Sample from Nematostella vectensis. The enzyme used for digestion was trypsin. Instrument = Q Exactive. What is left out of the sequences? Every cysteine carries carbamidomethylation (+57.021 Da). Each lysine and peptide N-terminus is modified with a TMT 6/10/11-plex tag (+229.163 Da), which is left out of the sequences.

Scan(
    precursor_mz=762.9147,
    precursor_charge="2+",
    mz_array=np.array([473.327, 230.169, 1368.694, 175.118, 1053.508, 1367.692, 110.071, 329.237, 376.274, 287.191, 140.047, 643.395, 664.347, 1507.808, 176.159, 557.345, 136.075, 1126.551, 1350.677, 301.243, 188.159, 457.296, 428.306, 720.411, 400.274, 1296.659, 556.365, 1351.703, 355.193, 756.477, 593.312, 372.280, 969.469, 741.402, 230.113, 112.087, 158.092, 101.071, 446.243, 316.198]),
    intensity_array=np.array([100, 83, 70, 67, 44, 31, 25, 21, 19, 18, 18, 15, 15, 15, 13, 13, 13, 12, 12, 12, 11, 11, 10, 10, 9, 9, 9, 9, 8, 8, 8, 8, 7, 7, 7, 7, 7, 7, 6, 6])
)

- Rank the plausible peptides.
  GLGVSITQYSDR, 99%

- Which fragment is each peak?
  m/z 175.118: y1 +R
m/z 969.469: y8
m/z 287.191: b1 +G
m/z 400.274: b2 +L
m/z 457.296: b3 +G
m/z 556.365: b4 +V
m/z 643.395: b5 +S
m/z 756.477: b6 +I
m/z 158.092: y1-NH3
m/z 372.280: a2
m/z 101.071: immonium Q
m/z 112.087: immonium R-NH3
m/z 136.075: immonium Y
m/z 230.169: cleaved tag

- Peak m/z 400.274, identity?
  The signal at m/z 400.274 corresponds to b2, namely the first 2 residues (GL), charge 1+.